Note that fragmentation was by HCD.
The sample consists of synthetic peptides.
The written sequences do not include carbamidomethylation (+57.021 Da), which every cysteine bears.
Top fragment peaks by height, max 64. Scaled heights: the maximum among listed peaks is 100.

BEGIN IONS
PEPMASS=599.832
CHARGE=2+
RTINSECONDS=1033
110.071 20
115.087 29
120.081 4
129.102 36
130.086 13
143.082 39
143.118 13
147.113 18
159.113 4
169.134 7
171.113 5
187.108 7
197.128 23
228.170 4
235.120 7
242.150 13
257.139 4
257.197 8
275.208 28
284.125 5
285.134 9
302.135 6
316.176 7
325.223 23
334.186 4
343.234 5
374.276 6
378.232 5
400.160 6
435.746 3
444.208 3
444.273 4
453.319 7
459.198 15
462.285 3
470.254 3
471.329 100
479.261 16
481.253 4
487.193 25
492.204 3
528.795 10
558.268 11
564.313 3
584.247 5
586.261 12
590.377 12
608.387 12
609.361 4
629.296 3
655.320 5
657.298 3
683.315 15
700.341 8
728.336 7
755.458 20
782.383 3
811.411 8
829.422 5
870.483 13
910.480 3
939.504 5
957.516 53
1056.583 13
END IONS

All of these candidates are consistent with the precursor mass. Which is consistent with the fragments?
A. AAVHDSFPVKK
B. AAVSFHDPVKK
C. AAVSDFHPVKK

The answer is AAVSDFHPVKK, option C.

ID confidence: 0.99
Matched peaks: y4 at 471.329 | y8 at 957.516 | b2 at 143.082 | y1-H2O at 129.102 | a2 at 115.087 | y2 at 275.208 | internal-SDFH at 487.193 | internal-PV at 197.128 | internal-PVK at 325.223 | y6 at 755.458 | Imm-H at 110.071 | y1 at 147.113 | y8++ at 479.261 | b3 at 242.150 | y7 at 870.483 | internal-AV-CO at 143.118 | y9 at 1056.583 | y1-NH3 at 130.086 | y5 at 608.387 | y9++ at 528.795 | internal-FH at 285.134 | a7 at 700.341 | y2-H2O at 257.197 | internal-HP at 235.120 | internal-VS at 187.108 | b7 at 728.336 | internal-PV-CO at 169.134 | y4-H2O at 453.319 | y3 at 374.276 | internal-VSD at 302.135 | internal-DFH at 400.160 | internal-AV at 171.113 | y8-H2O at 939.504 | y6++ at 378.232 | internal-VSD-H2O at 284.125 | internal-HPV at 334.186 | internal-VK at 228.170 | Imm-F at 120.081 | internal-FHPV at 481.253 | internal-VS-CO at 159.113 | internal-FH-CO at 257.139 | y10++ at 564.313 | y7++ at 435.746 | b5 at 444.208 | y8-H2O++ at 470.254 | internal-HPVK at 462.285